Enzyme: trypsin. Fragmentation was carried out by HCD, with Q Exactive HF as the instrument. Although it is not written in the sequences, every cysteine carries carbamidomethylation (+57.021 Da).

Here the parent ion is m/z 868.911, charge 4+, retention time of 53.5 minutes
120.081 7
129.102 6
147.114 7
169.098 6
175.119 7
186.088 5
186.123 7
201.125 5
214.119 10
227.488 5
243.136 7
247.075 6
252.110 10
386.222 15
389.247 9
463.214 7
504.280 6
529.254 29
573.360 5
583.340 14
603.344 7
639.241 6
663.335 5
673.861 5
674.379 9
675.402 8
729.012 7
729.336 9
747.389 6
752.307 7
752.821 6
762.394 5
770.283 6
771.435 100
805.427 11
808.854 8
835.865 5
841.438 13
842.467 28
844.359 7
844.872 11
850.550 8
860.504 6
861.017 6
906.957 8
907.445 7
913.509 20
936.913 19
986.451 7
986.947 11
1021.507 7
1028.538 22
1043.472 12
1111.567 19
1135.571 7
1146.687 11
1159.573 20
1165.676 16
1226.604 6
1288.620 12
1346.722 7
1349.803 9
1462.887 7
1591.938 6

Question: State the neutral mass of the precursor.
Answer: The calculation (m/z − 1.00728) × 4 returns 3471.615 Da.

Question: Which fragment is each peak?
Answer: y1 +R (175.12); y3 +LT (389.25); y4 +D (504.28); y5 +V (603.34); y6 +A (674.38); y7 +P (771.44); y7 2+ (386.22); y8 +A (842.47); y9 +A (913.51); y10 +D (1028.54); y11 +M (1159.57); y12 +E (1288.62); b2 +NH (252.11); b5 +EEE (639.24); b6 +M (770.28); b12 2+ (752.31); b13 2+ +L (808.85); b14 2+ +A (844.36); b16 2+ +GQ (936.91); b17 2+ +V (986.45); b18 2+ +N (1043.47); b19 3+ +V (729.01); y3-H2O 2+ (186.12); b14-NH3 2+ (835.87); int. AP (169.10); int. GQ (186.09); int. VN (214.12); int. MD (247.08); immonium F (120.08); b17 2+ M+1 (986.95)

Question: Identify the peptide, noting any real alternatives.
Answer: {"NHEEEMKEFSNQLAGQVNVEMDAAPAVDLTR": "99%"}

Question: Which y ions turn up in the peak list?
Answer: y1, y3, y4, y5, y6, y7, y8, y9, y10, y11 and y12.